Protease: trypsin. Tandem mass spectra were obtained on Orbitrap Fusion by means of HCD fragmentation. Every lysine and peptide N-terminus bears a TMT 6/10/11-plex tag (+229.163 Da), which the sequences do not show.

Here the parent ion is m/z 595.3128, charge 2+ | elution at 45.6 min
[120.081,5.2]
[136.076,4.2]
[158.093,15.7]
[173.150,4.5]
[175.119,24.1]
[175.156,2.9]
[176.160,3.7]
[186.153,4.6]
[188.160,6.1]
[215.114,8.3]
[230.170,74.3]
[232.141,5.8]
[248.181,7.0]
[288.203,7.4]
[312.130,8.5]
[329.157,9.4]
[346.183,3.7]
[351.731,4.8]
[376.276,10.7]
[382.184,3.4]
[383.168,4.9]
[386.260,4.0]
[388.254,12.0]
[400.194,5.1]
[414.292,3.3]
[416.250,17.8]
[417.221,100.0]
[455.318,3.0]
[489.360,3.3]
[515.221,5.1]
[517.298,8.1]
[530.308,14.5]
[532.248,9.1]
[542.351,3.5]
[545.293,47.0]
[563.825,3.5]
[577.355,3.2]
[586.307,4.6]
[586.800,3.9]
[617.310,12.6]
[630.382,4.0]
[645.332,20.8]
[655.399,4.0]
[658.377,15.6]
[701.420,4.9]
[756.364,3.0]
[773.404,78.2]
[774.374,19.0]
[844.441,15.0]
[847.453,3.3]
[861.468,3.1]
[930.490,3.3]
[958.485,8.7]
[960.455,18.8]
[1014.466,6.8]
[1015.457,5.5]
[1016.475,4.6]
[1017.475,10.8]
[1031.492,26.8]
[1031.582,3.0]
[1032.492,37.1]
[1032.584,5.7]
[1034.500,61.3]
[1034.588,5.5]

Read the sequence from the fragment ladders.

Precursor m/z 595.3128, charge 2+, neutral mass 1188.611 Da.

The y series is read from the C-terminus and starts from water plus a proton (19.018):
y1 175.119: +156.101 = R
y2 232.141: +57.022 = G
y3 346.183: +114.042 = N
y4 417.221: +71.038 = A
y5 532.248: +115.027 = D
y6 645.332: +113.084 = L/I
y7 774.374: +129.042 = E
Difference between MH+ and the last y ion: 415.24 = W with the terminal +229.16

b series, N-terminal end first, starting from the mass of a proton (1.007):
b1 416.250: +415.243 = W with the terminal +229.16
b2 545.293: +129.043 = E
b3 658.377: +113.084 = L/I
b4 773.404: +115.027 = D
b5 844.441: +71.037 = A
b6 958.485: +114.044 = N
Last b ion to MH+ minus water: 213.12 = a gap that may be G + R, or N + V (this step gives no order)

For the matched peptide, WEIDANGR, the calculated mass is 1188.609 Da. The mass differences alone cannot distinguish L from I.

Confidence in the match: confident
Peak annotations:
417.221  y4
773.404  b4
230.170  tag ion
545.293  b2
175.119  y1
645.332  y6
774.374  y7
416.250  b1
158.093  y1-17
658.377  b3
844.441  b5
388.254  a1
329.157  y3-17
532.248  y5
958.485  b6
215.114  y2-17
517.298  a2
232.141  y2
515.221  y5-17
400.194  y4-17
586.307  precursor-18^2
630.382  a3
586.800  precursor-17^2
346.183  y3
930.490  a6
756.364  y7-18